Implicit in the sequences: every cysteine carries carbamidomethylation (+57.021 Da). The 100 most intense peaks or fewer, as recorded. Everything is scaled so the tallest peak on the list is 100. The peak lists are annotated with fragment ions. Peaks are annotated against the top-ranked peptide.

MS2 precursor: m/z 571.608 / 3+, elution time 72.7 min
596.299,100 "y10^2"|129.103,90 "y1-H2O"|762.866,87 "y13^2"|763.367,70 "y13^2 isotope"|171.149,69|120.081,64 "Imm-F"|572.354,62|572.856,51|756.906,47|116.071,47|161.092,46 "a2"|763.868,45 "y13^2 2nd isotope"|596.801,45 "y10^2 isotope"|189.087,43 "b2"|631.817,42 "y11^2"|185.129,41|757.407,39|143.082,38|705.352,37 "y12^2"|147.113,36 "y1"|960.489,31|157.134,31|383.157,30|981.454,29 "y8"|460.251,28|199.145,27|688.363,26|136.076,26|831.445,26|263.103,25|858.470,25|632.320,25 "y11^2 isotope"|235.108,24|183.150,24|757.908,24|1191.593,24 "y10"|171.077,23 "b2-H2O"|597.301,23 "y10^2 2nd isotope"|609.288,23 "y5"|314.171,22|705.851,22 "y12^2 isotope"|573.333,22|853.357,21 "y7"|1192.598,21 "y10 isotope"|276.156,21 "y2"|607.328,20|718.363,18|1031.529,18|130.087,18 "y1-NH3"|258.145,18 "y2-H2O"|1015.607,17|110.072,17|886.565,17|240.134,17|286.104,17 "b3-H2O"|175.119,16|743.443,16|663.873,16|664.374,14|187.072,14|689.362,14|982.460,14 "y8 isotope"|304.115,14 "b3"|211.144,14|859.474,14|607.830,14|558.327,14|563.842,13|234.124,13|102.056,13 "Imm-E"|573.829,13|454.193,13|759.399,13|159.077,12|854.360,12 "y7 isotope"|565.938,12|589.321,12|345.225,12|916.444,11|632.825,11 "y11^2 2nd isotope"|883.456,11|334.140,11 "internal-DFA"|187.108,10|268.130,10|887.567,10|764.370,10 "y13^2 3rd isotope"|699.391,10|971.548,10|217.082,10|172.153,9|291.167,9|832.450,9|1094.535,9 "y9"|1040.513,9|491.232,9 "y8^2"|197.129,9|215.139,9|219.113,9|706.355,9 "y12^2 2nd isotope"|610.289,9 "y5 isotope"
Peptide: STDFAPIKEDFGQ(deam)EK
Reliability: secure
Modifications: deamidation on Q13 | Calculated mass: 1711.7941 Da | Matched intensity: 46% | Cleavages seen: 10 of 14 | Source protein: Microtubule-associated protein 1B (MAP1B, P46821) | Position in protein: 1462-1476 | Organism: Homo sapiens | Measured neutral mass: 1711.802 Da | Order not fixed by the main ion series: S1-T2, E9-D10, F11-Q13

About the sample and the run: The origin of the sample is Homo sapiens. Sample details: strain: SH-SY5Y; material: cells; genotype: tetracycline-inducible TrkA expression, induced; treatment: NGF, unstimulated control (SILAC mix); method: Q Exactive, triple SILAC labelling; extract: TrkA interactome pull-down; silac time points: 0, 5, 10 min. Proteolysis: trypsin. The data were collected using HCD fragmentation.